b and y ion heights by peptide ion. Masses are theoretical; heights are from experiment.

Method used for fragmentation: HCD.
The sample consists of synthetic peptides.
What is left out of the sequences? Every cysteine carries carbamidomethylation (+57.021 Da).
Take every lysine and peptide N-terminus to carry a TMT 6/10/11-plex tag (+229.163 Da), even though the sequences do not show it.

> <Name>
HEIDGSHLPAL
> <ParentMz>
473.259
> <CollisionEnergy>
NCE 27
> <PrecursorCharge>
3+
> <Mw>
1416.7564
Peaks
#1 132.102, int 21 = y1
#2 184.118, int 2 = b1++
#3 203.139, int 6 = y2
#4 248.639, int 9 = b2++
#5 300.192, int 49 = y3
#6 305.182, int 7 = b3++
#7 362.695, int 12 = b4++
#8 367.229, int 11 = b1
#9 413.276, int 3 = y4
#10 434.722, int 3 = b6++
#11 496.272, int 25 = b2
#12 503.251, int 100 = b7++
#13 559.793, int 54 = b8++
#14 608.320, int 5 = b9++
#15 609.356, int 2 = b3
#16 643.838, int 45 = b10++
#17 694.388, int 3 = y7
#18 724.383, int 5 = b4
#19 809.415, int 10 = y8
#20 868.436, int 15 = b6
#21 1005.495, int 3 = b7

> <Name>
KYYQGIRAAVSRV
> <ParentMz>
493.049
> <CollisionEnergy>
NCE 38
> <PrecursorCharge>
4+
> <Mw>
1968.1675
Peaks
#1 118.086, int 6 = y1
#2 294.218, int 18 = b1++
#3 361.219, int 24 = y3
#4 375.749, int 18 = b2++
#5 456.612, int 29 = b7+++
#6 457.281, int 53 = b3++
#7 460.288, int 24 = y4
#8 464.788, int 12 = y9++
#9 503.970, int 18 = b9+++
#10 521.310, int 41 = b4++
#11 528.817, int 6 = y10++
#12 531.325, int 29 = y5
#13 536.992, int 18 = b10+++
#14 549.821, int 100 = b5++
#15 566.003, int 47 = b11+++
#16 602.362, int 41 = y6
#17 606.363, int 41 = b6++
#18 610.349, int 6 = y11++
#19 691.881, int 12 = y12++

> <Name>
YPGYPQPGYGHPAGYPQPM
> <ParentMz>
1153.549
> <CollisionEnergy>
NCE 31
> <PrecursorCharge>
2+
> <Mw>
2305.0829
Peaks
#1 150.058, int 2 = y1
#2 247.111, int 71 = y2
#3 375.170, int 4 = y3
#4 393.234, int 100 = b1
#5 472.222, int 45 = y4
#6 490.286, int 3 = b2
#7 547.308, int 12 = b3
#8 635.286, int 7 = y5
#9 692.307, int 2 = y6
#10 710.371, int 59 = b4
#11 723.854, int 35 = b11++
#12 763.344, int 1 = y7
#13 772.380, int 6 = b12++
#14 798.867, int 2 = y15++
#15 807.424, int 2 = b5
#16 807.899, int 18 = b13++
#17 836.409, int 30 = b14++
#18 860.397, int 37 = y8
#19 917.941, int 51 = b15++
#20 935.482, int 34 = b6
#21 957.436, int 5 = y18++
#22 966.468, int 2 = b16++
#23 997.456, int 2 = y9
#24 1030.497, int 28 = b17++
#25 1054.477, int 18 = y10
#26 1089.557, int 3 = b8
#27 1217.541, int 1 = y11
#28 1252.620, int 5 = b9
#29 1309.641, int 7 = b10
#30 1371.615, int 7 = y13
#31 1446.700, int 13 = b11
#32 1596.726, int 2 = y15

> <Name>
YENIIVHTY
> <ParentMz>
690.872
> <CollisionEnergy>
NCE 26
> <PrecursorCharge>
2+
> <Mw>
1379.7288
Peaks
#1 182.081, int 1 = y1
#2 283.129, int 8 = y2
#3 393.234, int 1 = b1
#4 420.188, int 41 = y3
#5 519.256, int 9 = y4
#6 522.276, int 3 = b2
#7 549.811, int 80 = b7++
#8 600.335, int 88 = b8++
#9 632.340, int 2 = y5
#10 636.319, int 6 = b3
#11 749.403, int 29 = b4
#12 862.487, int 56 = b5
#13 961.556, int 100 = b6
#14 1098.615, int 5 = b7

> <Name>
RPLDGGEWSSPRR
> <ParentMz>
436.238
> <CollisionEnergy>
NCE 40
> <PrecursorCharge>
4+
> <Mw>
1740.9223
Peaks
#1 175.119, int 100 = y1
#2 193.639, int 8 = b1++
#3 214.640, int 4 = y3++
#4 258.156, int 6 = y4++
#5 298.708, int 2 = b3++
#6 301.672, int 4 = y5++
#7 356.221, int 41 = b4++
#8 384.732, int 8 = b5++
#9 386.271, int 7 = b1
#10 394.712, int 16 = y6++
#11 413.243, int 16 = b6++
#12 428.273, int 6 = y3
#13 459.233, int 2 = y7++
#14 477.764, int 46 = b7++
#15 487.744, int 3 = y8++
#16 515.305, int 7 = y4
#17 516.255, int 25 = y9++
#18 523.277, int 3 = b12+++
#19 570.804, int 6 = b8++
#20 573.768, int 10 = y10++
#21 602.337, int 8 = y5
#22 614.320, int 3 = b9++
#23 630.310, int 4 = y11++
#24 678.836, int 3 = y12++
#25 711.435, int 5 = b4
#26 788.416, int 3 = y6
#27 825.478, int 5 = b6
#28 954.521, int 9 = b7

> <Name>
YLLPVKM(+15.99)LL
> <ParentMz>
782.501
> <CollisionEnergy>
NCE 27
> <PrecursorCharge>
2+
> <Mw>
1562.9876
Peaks
#1 392.221, int 2 = y3
#2 393.234, int 34 = b1
#3 473.304, int 3 = y6++
#4 506.318, int 36 = b2
#5 529.846, int 3 = y7++
#6 586.388, int 3 = y8++
#7 586.894, int 18 = b6++
#8 619.402, int 100 = b3
#9 660.412, int 18 = b7++
#10 716.454, int 5 = b4
#11 716.954, int 55 = b8++
#12 749.479, int 6 = y4
#13 815.523, int 8 = b5
#14 945.600, int 61 = y6
#15 1058.684, int 12 = y7
#16 1171.769, int 11 = y8
#17 1172.781, int 4 = b6

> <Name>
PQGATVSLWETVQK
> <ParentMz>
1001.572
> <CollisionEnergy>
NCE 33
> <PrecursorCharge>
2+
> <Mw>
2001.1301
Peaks
#1 327.223, int 3 = b1
#2 376.276, int 100 = y1
#3 455.282, int 38 = b2
#4 504.334, int 79 = y2
#5 512.303, int 25 = b3
#6 583.340, int 43 = b4
#7 603.403, int 31 = y3
#8 684.388, int 43 = b5
#9 704.450, int 45 = y4
#10 783.456, int 52 = b6
#11 833.493, int 26 = y5
#12 870.488, int 35 = b7
#13 983.572, int 50 = b8
#14 1019.572, int 36 = y6
#15 1132.656, int 13 = y7
#16 1169.652, int 14 = b9
#17 1219.688, int 30 = y8
#18 1298.694, int 21 = b10
#19 1318.757, int 11 = y9
#20 1399.742, int 14 = b11
#21 1419.804, int 11 = y10
#22 1490.842, int 5 = y11
#23 1498.810, int 9 = b12
#24 1547.863, int 8 = y12
#25 1626.869, int 7 = b13

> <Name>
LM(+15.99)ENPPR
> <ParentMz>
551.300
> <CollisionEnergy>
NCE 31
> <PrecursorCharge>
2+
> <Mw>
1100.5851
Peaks
#1 175.119, int 100 = y1
#2 272.172, int 50 = y2
#3 369.224, int 75 = y3
#4 483.267, int 50 = y4
#5 619.332, int 25 = b3
#6 733.375, int 50 = b4
#7 830.428, int 50 = b5

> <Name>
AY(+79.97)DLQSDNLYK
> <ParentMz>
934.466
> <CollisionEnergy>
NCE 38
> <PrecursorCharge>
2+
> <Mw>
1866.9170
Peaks
#1 301.207, int 39 = b1
#2 376.276, int 82 = y1
#3 539.339, int 58 = y2
#4 544.237, int 16 = b2
#5 652.423, int 18 = y3
#6 659.264, int 100 = b3
#7 766.466, int 42 = y4
#8 772.348, int 25 = b4
#9 881.493, int 9 = y5
#10 900.407, int 23 = b5
#11 968.525, int 20 = y6
#12 987.439, int 2 = b6
#13 1096.584, int 6 = y7
#14 1102.466, int 20 = b7
#15 1209.668, int 13 = y8
#16 1216.508, int 11 = b8
#17 1324.695, int 3 = y9
#18 1329.593, int 6 = b9
#19 1492.656, int 3 = b10

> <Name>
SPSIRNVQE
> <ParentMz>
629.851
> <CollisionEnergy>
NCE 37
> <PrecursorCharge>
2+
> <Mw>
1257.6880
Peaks
#1 148.060, int 6 = y1
#2 276.119, int 13 = y2
#3 317.202, int 75 = b1
#4 385.740, int 34 = b5++
#5 442.761, int 25 = b6++
#6 492.295, int 16 = b7++
#7 501.287, int 32 = b3
#8 556.325, int 61 = b8++
#9 614.371, int 30 = b4
#10 645.331, int 9 = y5
#11 845.448, int 7 = y7
#12 942.500, int 100 = y8

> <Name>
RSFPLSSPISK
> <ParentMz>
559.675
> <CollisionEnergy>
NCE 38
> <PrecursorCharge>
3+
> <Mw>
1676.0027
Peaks
#1 193.639, int 2 = b1++
#2 237.155, int 6 = b2++
#3 310.690, int 9 = b3++
#4 337.226, int 36 = y4++
#5 359.216, int 27 = b4++
#6 376.276, int 20 = y1
#7 380.742, int 4 = y5++
#8 386.271, int 3 = b1
#9 415.758, int 23 = b5++
#10 459.274, int 29 = b6++
#11 463.308, int 100 = y2
#12 473.303, int 2 = b2
#13 480.800, int 2 = y7++
#14 502.790, int 26 = b7++
#15 551.316, int 5 = b8++
#16 576.392, int 27 = y3
#17 607.858, int 4 = b9++
#18 620.372, int 3 = b3
#19 651.374, int 1 = b10++
#20 673.445, int 32 = y4
#21 760.477, int 14 = y5
#22 830.509, int 3 = b5
#23 847.509, int 7 = y6
#24 917.541, int 4 = b6
#25 960.593, int 2 = y7
#26 1004.573, int 7 = b7